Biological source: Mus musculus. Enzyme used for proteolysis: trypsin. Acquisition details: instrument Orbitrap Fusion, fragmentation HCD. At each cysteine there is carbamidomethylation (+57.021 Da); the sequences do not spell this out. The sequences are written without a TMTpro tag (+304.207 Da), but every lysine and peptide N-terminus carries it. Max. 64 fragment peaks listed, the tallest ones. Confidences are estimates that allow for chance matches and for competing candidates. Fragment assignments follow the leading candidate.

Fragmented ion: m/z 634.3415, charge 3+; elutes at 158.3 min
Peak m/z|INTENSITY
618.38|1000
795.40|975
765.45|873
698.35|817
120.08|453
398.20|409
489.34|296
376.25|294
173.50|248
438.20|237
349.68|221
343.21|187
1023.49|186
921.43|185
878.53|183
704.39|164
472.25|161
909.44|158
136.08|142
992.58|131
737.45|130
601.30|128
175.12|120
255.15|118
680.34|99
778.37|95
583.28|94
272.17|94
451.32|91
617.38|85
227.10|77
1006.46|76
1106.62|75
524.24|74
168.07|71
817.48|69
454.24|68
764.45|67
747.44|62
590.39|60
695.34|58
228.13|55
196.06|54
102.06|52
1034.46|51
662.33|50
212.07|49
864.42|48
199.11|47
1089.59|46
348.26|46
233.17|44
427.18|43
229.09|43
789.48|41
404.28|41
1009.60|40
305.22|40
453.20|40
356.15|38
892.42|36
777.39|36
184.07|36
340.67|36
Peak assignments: 102.06 (Imm-E), 120.08 (Imm-F), 175.12 (y1+), 199.11 (int PE-CO), 227.10 (int PE), 228.13 (int LN), 229.09 (int NN), 255.15 (y2-NH3+), 272.17 (y2+), 305.22 (tag ion), 340.67 (y6-H2O++), 343.21 (y3+), 348.26 (a1+), 349.68 (y6++), 356.15 (int PEE), 376.25 (b1+), 398.20 (y7++), 427.18 (int PEEA), 438.20 (int NPPE), 453.20 (int PPEE), 454.24 (y4-H2O+), 472.25 (y4+), 489.34 (b2+), 524.24 (int PPEEA), 583.28 (y5-H2O+), 590.39 (a3+), 601.30 (y5+), 618.38 (b3+), 680.34 (y6-H2O+), 698.35 (y6+), 737.45 (a4+), 747.44 (b4-H2O+), 765.45 (b4+), 777.39 (y7-H2O+), 778.37 (y7-NH3+), 795.40 (y7+), 878.53 (b5+), 892.42 (y8-NH3+), 909.44 (y8+), 992.58 (b6+), 1006.46 (y9-NH3+), 1023.49 (y9+), 1089.59 (b7-NH3+), 1106.62 (b7+)
Peptide candidates:
- AIEFLNNPPEEAPR (prob. 99%)
PTMs: only the fixed ones | Calculated monoisotopic mass: 1900.0015 Da | Precursor mass error: +0.6 ppm | Explained intensity: 84% | Bonds covered: 13 of 13 | Observed mass: 1900.003 Da
Further peaks fit a co-eluting peptide: VEGNLYPEYLEDR (3+), giving 695.34 (y5+), 704.39 (b4+), 817.48 (b5+), 921.43 (y7+)